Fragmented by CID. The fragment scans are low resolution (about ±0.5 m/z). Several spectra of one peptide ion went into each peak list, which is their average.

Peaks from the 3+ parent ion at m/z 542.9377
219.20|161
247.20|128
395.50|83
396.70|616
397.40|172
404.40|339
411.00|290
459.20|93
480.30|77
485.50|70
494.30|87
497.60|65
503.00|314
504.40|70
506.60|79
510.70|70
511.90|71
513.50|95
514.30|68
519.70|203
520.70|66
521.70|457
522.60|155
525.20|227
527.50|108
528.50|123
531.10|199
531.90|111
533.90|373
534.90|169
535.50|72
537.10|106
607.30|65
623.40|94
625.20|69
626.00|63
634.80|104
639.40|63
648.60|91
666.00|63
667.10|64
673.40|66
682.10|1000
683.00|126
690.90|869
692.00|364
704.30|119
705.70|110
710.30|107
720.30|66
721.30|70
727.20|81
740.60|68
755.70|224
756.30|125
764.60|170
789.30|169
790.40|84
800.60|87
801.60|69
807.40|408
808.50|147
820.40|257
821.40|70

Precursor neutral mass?
(m/z − 1.00728) × 3 = 1625.791 Da.

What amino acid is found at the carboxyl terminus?
Lysine (K).

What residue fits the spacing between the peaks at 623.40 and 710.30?
They sit 86.90 apart, and that matches serine (S) (residue mass 87.03).

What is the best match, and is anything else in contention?
* VFLHC[+57.0215]YPSEYLAK (99%)

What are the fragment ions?
m/z 219.20: a2
m/z 247.20: b2
m/z 404.40: y7^2
m/z 411.00: b6^2
m/z 459.20: b7^2
m/z 494.30: y4
m/z 503.00: b8^2
m/z 537.10: prec-H2O^3
m/z 623.40: y5
m/z 639.40: b5-H2O
m/z 690.90: y11^2
m/z 705.70: b11^2
m/z 710.30: y6
m/z 764.60: y12^2
m/z 807.40: y7
m/z 808.50: y7 M+1
m/z 820.40: b6
m/z 821.40: b6 M+1

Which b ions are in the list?
b2, b6, b7, b8 and b11.

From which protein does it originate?
Uncharacterized protein C23H3.12c (SPAC23H3.12c, O13942), residues 13 to 25.

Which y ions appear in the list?
y4, y5, y6, y7, y11 and y12.

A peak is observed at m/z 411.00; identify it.
It is b6^2 at m/z 411.00: the first 6 residues (VFLHCY), charge 2+.